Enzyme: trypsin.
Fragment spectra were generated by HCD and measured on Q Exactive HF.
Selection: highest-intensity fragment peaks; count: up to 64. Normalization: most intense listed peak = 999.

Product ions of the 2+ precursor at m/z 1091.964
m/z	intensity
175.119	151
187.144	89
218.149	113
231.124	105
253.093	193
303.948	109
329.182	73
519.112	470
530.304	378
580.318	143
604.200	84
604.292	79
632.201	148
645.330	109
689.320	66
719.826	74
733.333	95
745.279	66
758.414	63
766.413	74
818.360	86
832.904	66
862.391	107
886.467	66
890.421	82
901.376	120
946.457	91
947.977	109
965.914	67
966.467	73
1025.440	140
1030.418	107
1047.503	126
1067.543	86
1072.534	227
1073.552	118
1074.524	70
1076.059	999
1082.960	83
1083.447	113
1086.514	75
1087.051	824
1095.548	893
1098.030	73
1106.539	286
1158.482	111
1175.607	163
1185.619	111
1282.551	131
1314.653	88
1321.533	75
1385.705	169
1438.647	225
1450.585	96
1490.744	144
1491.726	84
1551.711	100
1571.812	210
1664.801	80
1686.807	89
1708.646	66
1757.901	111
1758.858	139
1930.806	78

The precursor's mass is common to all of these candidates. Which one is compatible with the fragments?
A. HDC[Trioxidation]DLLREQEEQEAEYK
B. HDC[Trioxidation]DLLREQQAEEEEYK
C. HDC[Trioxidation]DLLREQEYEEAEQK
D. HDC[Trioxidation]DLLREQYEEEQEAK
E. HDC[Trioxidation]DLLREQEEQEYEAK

D fits best. Count of matched b and y ions: 17 for A, 17 for B, 21 for C, 24 for D and 18 for E.

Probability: 0.90
Peak assignments:
218.149	y(2)
253.093	b(2)
329.182	y(3)-H2O
519.112	b(4)
604.200	a(5)
604.292	y(5)
632.201	b(5)
719.826	y(11)++
733.333	y(6)
745.279	b(6)
832.904	y(13)++
862.391	y(7)
890.421	y(14)++
901.376	b(7)
965.914	y(15)++
1025.440	y(8)
1030.418	b(8)
1082.960	prec-H2O++
1083.447	prec-NH3++
1158.482	b(9)
1282.551	y(10)
1321.533	b(10)
1438.647	y(11)
1450.585	b(11)
1551.711	y(12)
1664.801	y(13)
1708.646	b(13)
1930.806	y(15)